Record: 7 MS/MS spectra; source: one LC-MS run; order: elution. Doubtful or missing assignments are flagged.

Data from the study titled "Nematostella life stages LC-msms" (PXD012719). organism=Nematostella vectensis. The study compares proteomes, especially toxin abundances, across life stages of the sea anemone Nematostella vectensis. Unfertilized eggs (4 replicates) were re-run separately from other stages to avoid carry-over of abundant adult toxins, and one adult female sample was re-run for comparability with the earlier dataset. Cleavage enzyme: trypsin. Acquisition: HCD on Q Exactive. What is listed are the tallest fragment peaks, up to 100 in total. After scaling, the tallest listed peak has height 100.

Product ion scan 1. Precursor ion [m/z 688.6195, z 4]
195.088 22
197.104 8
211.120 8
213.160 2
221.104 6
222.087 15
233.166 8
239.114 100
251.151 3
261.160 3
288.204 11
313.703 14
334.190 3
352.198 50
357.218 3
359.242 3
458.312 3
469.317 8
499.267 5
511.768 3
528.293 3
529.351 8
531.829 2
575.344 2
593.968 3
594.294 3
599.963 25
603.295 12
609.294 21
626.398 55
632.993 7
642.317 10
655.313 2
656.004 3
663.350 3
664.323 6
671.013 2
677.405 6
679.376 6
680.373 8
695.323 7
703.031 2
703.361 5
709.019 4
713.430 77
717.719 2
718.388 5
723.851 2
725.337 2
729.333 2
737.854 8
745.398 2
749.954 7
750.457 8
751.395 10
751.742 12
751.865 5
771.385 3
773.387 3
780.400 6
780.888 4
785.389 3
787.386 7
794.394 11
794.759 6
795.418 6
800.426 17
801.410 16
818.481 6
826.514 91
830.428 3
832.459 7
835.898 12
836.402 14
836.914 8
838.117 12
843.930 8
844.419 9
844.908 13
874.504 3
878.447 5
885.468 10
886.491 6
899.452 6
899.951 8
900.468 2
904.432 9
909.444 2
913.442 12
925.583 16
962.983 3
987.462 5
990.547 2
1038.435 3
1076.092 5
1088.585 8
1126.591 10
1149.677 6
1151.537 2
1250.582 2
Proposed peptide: THIFTGNTDQHHIVSHVISPAVIAR picked at isotope +1 0.99
Peak annotations: 359.242 y(3) +IAR, 458.312 y(4) +V, 529.351 y(5) +A, 626.398 y(6) +P, 313.703 y(6)(2+), 713.430 y(7) +S, 357.218 y(7)(2+), 826.514 y(8) +I, 925.583 y(9) +V, 531.829 y(10)(2+) +H, 1149.677 y(11) +S, 575.344 y(11)(2+), 749.954 y(14)(2+) +HIV, 818.481 y(15)(2+) +H, 990.547 y(18)(2+) +TDQ, 1076.092 y(20)(2+) +GN, 717.719 y(20)(3+), 1126.591 y(21)(2+) +T, 751.395 y(21)(3+), 800.426 y(22)(3+) +F, 838.117 y(23)(3+) +I, 239.114 b(2) +TH, 352.198 b(3) +I, 499.267 b(4) +F, 771.385 b(7) +TGN, 987.462 b(9) +TD, 695.323 b(12)(2+) +QHH, 751.865 b(13)(2+) +I, 801.410 b(14)(2+) +V, 844.908 b(15)(2+) +S, 913.442 b(16)(2+) +H, 609.294 b(16)(3+), 962.983 b(17)(2+) +V, 642.317 b(17)(3+), 709.019 b(19)(3+) +IS, 221.104 b(2)-H2O, 334.190 b(3)-H2O, 835.898 b(15)-H2O(2+), 836.402 b(15)-NH3(2+), 904.432 b(16)-H2O(2+), 211.120 a(2), 213.160 internal IV, 233.166 internal IF-CO, 251.151 internal HI, 261.160 internal IF, 750.457 y(14)(2+) iso1

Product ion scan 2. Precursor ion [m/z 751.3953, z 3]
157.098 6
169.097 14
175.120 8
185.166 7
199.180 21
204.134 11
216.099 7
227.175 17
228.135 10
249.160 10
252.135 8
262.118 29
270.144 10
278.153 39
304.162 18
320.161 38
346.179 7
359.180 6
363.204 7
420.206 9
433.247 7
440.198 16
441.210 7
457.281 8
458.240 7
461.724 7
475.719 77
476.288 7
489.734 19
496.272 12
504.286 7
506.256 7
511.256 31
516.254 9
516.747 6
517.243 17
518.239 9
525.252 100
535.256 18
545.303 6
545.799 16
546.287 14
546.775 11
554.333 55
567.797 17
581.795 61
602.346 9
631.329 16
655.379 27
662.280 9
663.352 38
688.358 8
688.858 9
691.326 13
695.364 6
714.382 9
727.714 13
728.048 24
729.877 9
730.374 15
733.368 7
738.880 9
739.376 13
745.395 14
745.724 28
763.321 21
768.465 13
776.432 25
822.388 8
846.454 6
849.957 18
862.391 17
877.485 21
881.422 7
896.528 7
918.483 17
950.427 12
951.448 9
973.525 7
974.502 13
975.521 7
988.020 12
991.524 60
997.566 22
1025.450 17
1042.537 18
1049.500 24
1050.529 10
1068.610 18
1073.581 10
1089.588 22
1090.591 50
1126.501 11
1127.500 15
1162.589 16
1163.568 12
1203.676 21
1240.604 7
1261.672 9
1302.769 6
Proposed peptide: APTFHHMQVLVNTVK[+14.0157]QEMK 0.55
Peak annotations: 278.153 y(2) +MK, 535.256 y(4) +QE, 776.432 y(6) +VK[+14.0157], 877.485 y(7) +T, 991.524 y(8) +N, 496.272 y(8)(2+), 1090.591 y(9) +V, 545.799 y(9)(2+), 1203.676 y(10) +L, 602.346 y(10)(2+), 849.957 y(14)(2+), 918.483 y(15)(2+) +H, 1042.537 y(17)(2+) +TF, 695.364 y(17)(3+), 727.714 y(18)(3+) +P, 169.097 b(2) +AP, 270.144 b(3) +T, 691.326 b(6) +FHH, 950.427 b(8) +MQ, 475.719 b(8)(2+), 1049.500 b(9) +V, 525.252 b(9)(2+), 1162.589 b(10) +L, 581.795 b(10)(2+), 631.329 b(11)(2+) +V, 688.358 b(12)(2+) +N, 738.880 b(13)(2+) +T, 988.020 b(17)(2+), 517.243 y(4)-H2O, 973.525 y(8)-H2O, 974.502 y(8)-NH3, 1073.581 y(9)-NH3, 252.135 b(3)-H2O, 516.254 b(9)-H2O(2+), 516.747 b(9)-NH3(2+), 729.877 b(13)-H2O(2+), 745.395 prec-H2O(3+), 745.724 prec-NH3(3+), 216.099 internal NT, 228.135 internal QV, 346.179 internal PTF, 688.858 b(12)(2+) iso1, 728.048 y(18)(3+) iso1, 730.374 b(13)-H2O(2+) iso1, 739.376 b(13)(2+) iso1

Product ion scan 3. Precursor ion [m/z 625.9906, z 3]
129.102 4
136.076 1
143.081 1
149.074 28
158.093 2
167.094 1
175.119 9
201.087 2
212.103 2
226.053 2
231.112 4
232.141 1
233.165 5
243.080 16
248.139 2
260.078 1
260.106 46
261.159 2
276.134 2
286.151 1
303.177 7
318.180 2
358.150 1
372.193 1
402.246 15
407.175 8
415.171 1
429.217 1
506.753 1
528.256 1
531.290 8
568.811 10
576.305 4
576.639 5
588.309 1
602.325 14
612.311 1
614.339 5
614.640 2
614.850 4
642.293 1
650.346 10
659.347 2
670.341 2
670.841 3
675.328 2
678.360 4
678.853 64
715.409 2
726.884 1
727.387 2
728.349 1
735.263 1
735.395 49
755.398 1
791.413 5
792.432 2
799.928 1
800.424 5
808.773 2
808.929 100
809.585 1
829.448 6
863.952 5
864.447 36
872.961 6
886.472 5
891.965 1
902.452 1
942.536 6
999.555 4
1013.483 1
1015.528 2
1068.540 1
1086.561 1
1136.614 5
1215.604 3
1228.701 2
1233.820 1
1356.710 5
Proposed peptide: MQFLGYH[+57.0215]LNIAEVGAR 0.70
Peak annotations: 175.119 y(1) +R, 303.177 y(3) +GA, 402.246 y(4) +V, 531.290 y(5) +E, 602.325 y(6) +A, 715.409 y(7) +I, 829.448 y(8) +N, 942.536 y(9) +L, 1136.614 y(10) +H[+57.0215], 568.811 y(10)(2+), 650.346 y(11)(2+) +Y, 1356.710 y(12) +G, 678.853 y(12)(2+), 735.395 y(13)(2+) +L, 808.929 y(14)(2+) +F, 872.961 y(15)(2+) +Q, 260.106 b(2) +MQ, 407.175 b(3) +F, 158.093 y(1)-NH3, 286.151 y(3)-NH3, 670.341 y(12)-NH3(2+), 726.884 y(13)-NH3(2+), 799.928 y(14)-H2O(2+), 800.424 y(14)-NH3(2+), 863.952 y(15)-H2O(2+), 864.447 y(15)-NH3(2+), 243.080 b(2)-NH3, 201.087 internal AE, 233.165 internal FL-CO, 248.139 internal QF-CO, 261.159 internal FL, 276.134 internal QF, 318.180 internal FLG, 358.150 internal YH[+57.0215], 415.171 internal GYH[+57.0215], 528.256 internal LGYH[+57.0215], 136.076 Imm-Y, 727.387 y(13)-NH3(2+) iso1

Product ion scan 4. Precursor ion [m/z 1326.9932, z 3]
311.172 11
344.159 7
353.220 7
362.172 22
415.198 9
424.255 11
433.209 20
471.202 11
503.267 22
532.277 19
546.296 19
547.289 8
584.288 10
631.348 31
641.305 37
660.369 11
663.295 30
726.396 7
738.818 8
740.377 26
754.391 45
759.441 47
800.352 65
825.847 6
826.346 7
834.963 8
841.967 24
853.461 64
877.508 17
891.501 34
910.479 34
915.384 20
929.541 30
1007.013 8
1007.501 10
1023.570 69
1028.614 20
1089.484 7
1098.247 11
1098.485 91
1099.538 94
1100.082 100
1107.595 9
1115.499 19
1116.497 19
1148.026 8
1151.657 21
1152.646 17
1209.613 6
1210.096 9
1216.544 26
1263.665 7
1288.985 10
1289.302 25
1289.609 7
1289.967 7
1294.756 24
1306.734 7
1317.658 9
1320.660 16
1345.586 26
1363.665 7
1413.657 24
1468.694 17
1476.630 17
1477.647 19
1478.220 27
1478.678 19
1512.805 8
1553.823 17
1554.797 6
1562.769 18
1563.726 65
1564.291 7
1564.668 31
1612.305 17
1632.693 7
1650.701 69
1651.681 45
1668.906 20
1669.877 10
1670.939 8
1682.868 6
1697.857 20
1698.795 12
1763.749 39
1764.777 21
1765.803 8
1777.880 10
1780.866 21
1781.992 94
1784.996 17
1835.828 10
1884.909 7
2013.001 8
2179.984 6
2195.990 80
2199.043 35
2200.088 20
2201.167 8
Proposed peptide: IPAAAC[+57.0215]GIVGLKPTYGLVPYTAISSMETSLDHC[+57.0215]GPMAK picked at isotope +2 0.99
Peak annotations: 503.267 y(5), 663.295 y(6) +C[+57.0215], 800.352 y(7) +H, 915.384 y(8) +D, 1115.499 y(10) +SL, 1216.544 y(11) +T, 1345.586 y(12) +E, 1476.630 y(13) +M, 738.818 y(13)(2+), 1650.701 y(15) +SS, 825.847 y(15)(2+), 1763.749 y(16) +I, 2195.990 y(20), 1098.485 y(20)(2+), 1148.026 y(21)(2+) +V, 1413.657 y(26)(2+), 1562.769 y(29)(2+) +GLK, 1612.305 y(30)(2+) +V, 353.220 b(4), 424.255 b(5) +A, 584.288 b(6) +C[+57.0215], 641.305 b(7) +G, 754.391 b(8) +I, 853.461 b(9) +V, 910.479 b(10) +G, 1023.570 b(11) +L, 1151.657 b(12) +K, 1512.805 b(15) +PTY, 841.967 b(17)(2+) +GL, 1781.992 b(18) +V, 891.501 b(18)(2+), 1107.595 b(22)(2+), 1632.693 y(15)-H2O, 1089.484 y(20)-H2O(2+), 1468.694 y(27)-H2O(2+), 726.396 a(8), 1320.660 prec-NH3(3+), 311.172 internal PAAA, 344.159 internal PTY-H2O, 362.172 internal PTY, 433.209 internal PYTA, 471.202 internal PAAAC[+57.0215], 532.277 internal PTYGL, 546.296 internal PYTAI, 631.348 internal PTYGLV, 826.346 y(15)(2+) iso1, 1116.497 y(10) iso1

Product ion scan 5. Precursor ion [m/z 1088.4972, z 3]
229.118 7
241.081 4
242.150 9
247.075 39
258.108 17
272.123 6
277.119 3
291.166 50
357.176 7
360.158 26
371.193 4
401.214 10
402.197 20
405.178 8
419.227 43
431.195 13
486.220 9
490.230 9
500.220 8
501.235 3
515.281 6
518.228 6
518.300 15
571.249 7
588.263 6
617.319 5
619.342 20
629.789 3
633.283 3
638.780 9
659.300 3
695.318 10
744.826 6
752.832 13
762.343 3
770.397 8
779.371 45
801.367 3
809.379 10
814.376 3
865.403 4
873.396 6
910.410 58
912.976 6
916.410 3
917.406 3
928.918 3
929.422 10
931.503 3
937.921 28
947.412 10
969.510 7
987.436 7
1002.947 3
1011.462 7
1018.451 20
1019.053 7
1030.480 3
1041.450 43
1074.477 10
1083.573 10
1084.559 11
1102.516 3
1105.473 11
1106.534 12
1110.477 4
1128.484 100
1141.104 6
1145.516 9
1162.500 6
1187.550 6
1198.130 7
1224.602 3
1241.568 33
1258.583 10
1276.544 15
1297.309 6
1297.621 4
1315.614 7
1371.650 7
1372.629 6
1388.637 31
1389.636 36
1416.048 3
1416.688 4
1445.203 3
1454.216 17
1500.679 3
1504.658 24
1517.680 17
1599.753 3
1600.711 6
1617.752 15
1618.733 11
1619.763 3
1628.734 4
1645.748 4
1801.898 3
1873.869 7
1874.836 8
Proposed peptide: DMIASADKDASGNIDLQEFLSMMC[+57.0215]TVQSGK picked at isotope +1 0.99
Peak annotations: 291.166 y(3) +SGK, 419.227 y(4) +Q, 518.300 y(5) +V, 619.342 y(6) +T, 779.371 y(7) +C[+57.0215], 910.410 y(8) +M, 1041.450 y(9) +M, 1128.484 y(10) +S, 1241.568 y(11) +L, 1388.637 y(12) +F, 1517.680 y(13) +E, 1645.748 y(14) +Q, 1873.869 y(16) +DL, 247.075 b(2) +DM, 360.158 b(3) +I, 431.195 b(4) +A, 518.228 b(5) +S, 947.412 b(9), 1018.451 b(10) +A, 1105.473 b(11) +S, 1162.500 b(12) +G, 1276.544 b(13) +N, 638.780 b(13)(2+), 1389.636 b(14) +I, 695.318 b(14)(2+), 1504.658 b(15) +D, 752.832 b(15)(2+), 1617.752 b(16) +L, 809.379 b(16)(2+), 873.396 b(17)(2+) +Q, 1874.836 b(18) +E, 937.921 b(18)(2+), 1011.462 b(19)(2+) +F, 401.214 y(4)-H2O, 402.197 y(4)-NH3, 762.343 y(7)-NH3, 1110.477 y(10)-H2O, 500.220 b(5)-H2O, 571.249 b(6)-H2O, 814.376 b(8)-H2O, 1600.711 b(16)-NH3, 928.918 b(18)-H2O(2+), 1002.947 b(19)-NH3(2+), 1102.516 b(21)-H2O(2+), 490.230 a(5), 229.118 internal ID, 242.150 internal LQ, 258.108 internal QE, 277.119 internal EF, 357.176 internal DLQ, 371.193 internal LQE, 405.178 internal QEF, 486.220 internal DLQE, 929.422 b(18)-H2O(2+) iso1

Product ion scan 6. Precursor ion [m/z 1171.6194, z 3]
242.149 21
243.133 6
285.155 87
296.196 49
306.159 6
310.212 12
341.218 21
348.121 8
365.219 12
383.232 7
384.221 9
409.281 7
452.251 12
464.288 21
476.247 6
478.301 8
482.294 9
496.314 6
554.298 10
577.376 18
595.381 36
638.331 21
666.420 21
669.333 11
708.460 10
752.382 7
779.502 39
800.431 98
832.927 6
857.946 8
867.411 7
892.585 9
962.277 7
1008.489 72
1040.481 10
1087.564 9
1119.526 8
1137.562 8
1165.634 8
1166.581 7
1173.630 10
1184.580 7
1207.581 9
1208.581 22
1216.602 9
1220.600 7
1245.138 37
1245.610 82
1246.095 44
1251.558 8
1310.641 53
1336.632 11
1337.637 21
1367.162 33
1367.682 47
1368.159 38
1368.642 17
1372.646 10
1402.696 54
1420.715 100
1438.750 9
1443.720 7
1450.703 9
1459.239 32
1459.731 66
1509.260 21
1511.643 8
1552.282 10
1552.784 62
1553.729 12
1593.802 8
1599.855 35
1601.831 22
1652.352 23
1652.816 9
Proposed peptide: IPVVSVIAIMGTTEESAVDPLTDILELRNEMR picked at isotope +1 0.90
Peak annotations: 306.159 y(2) +MR, 1173.630 y(9), 1599.855 y(13), 800.431 y(13)(2+), 857.946 y(14)(2+) +D, 1216.602 y(21)(2+), 1310.641 y(23)(2+) +MG, 1367.162 y(24)(2+) +I, 1402.696 y(25)(2+) +A, 1459.239 y(26)(2+) +I, 1552.282 y(28)(2+) +SV, 1601.831 y(29)(2+) +V, 310.212 b(3) +IPV, 409.281 b(4) +V, 496.314 b(5) +S, 595.381 b(6) +V, 708.460 b(7) +I, 779.502 b(8) +A, 892.585 b(9) +I, 1207.581 y(21)-H2O(2+), 478.301 b(5)-H2O, 577.376 b(6)-H2O, 296.196 internal PVV, 383.232 internal PVVS, 482.294 internal PVVSV, 1459.731 y(26)(2+) iso1, 1552.784 y(28)(2+) iso1

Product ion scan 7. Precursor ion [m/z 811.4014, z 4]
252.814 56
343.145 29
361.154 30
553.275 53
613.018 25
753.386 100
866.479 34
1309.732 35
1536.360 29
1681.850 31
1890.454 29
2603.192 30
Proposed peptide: MTQIMFETFN[+0.9840]SPAMYVAIQAVLSLYASGR picked at isotope +2 0.40; or MTQIMFETFNSPAMYVAIQ[+0.9840]AVLSLYASGR picked at isotope +2 0.10; or MTQIMFETFNSPAMYVAIQAVLSLYASGR picked at isotope +3 0.05
Peak annotations (top candidate): 553.275 y(5), 753.386 y(7) +SL, 866.479 y(8) +L, 361.154 b(3) +MTQ, 343.145 b(3)-H2O